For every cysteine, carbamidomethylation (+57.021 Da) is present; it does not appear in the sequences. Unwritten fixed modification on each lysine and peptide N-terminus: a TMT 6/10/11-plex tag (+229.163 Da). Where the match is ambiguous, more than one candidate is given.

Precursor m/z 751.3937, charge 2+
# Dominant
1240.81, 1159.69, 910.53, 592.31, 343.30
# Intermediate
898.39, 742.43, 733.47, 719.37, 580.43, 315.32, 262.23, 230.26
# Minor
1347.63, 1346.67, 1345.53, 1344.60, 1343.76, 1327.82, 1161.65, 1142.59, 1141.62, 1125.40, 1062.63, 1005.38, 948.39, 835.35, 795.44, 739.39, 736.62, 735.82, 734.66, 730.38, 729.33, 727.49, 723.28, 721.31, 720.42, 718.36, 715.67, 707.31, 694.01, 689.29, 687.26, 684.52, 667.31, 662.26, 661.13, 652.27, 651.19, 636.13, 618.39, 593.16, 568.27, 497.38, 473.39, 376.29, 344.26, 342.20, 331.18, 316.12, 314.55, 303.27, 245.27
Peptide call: IPGGLQDSQDSR (0.99)
Mods: only the fixed ones; Calculated monoisotopic mass: 1500.7735 Da; Precursor error: -0.5 ppm; Intensity explained: 70%; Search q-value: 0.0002; Protein: YLP motif-containing protein 1 (Ylpm1, D3YWX2); Stretches of unproven order: P2-G3, G4-Q6, S8-D10, S11-R12
Peak identities:
y(11): 1159.69
b(10): 1240.81
b(1): 343.30
y(5): 592.31
b(7): 910.53
y(2): 262.23
precursor-H2O 2+: 742.43
a(1): 315.32
y(11) 2+: 580.43
y(6): 707.31
y(9): 1005.38
y(11)-H2O: 1141.62
b(6): 795.44
y(5) M+1: 593.16

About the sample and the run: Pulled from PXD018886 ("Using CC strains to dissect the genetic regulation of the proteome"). The sample is from Mus musculus. Conditions of this sample: material: liver; strain: Collaborative Cross inbred strains (mixed); mixed: 10 Collaborative Cross mice of both sexes plus pooled reference channel. Digest: trypsin. Tandem mass spectra were obtained on Orbitrap Fusion Lumos by means of CID fragmentation. Low-resolution MS/MS; allow 0.5 m/z on fragment masses.